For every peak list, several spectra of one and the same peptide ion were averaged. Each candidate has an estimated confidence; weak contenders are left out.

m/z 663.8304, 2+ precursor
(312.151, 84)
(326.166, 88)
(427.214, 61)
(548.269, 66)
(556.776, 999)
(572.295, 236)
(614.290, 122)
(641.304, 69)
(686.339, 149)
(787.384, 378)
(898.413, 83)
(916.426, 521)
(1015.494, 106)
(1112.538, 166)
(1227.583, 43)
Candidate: VDPVETNPDNVK, probability 99%
Modified residues: none
Intensity explained: 100%
What each peak is: b3 312.15 | internal PVE 326.17 | internal PVET 427.21 | y10-NH3(2+) 548.27 | y10(2+) 556.78 | y5 572.30 | y11(2+) 614.29 | b6 641.30 | y6 686.34 | y7 787.38 | y8-H2O 898.41 | y8 916.43 | y9 1015.49 | y10 1112.54 | y11 1227.58

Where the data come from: The sample is from Zea mays. Precursor fragmentation: CID.